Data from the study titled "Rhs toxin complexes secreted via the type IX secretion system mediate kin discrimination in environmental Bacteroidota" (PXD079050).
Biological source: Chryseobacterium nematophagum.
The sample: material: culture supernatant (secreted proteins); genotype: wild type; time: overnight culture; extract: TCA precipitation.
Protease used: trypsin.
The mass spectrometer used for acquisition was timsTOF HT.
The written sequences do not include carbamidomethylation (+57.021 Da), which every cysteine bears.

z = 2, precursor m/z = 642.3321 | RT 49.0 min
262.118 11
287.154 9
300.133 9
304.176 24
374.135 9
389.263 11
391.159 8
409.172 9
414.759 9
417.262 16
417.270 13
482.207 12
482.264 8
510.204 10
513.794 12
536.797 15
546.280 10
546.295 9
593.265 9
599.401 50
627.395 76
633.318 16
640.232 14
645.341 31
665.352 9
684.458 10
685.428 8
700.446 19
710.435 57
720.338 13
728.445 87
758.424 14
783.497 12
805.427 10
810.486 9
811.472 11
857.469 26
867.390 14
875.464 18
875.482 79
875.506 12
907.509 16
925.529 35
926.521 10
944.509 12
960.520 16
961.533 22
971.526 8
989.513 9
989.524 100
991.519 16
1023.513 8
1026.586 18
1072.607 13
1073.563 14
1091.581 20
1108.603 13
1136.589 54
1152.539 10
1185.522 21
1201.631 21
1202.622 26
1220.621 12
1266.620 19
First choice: FRLPLTM[Oxidation]NFE (0.99)
Mass error: +9.1 ppm
Bonds covered: 7 of 9
Measured neutral mass: 1282.650 Da
Order not shown by the fragments: F1-R2, P4-L5
Annotated peaks:
989.524 → b8
728.445 → b6
875.482 → b7
627.395 → b5
710.435 → b6-H2O
1136.589 → b9
599.401 → a5
925.529 → b8-CH4SO
857.469 → b7-H2O
304.176 → b2
961.533 → a8
700.446 → a6
417.262 → b3
633.318 → precursor-H2O²⁺
867.390 → y7
640.232 → y5-NH3
720.338 → internal PLTM[Oxidation]NF
1108.603 → a9
262.118 → internal NF
389.263 → a3
510.204 → internal TM[Oxidation]NF
287.154 → b2-NH3
409.172 → y3
971.526 → b8-H2O
391.159 → y3-H2O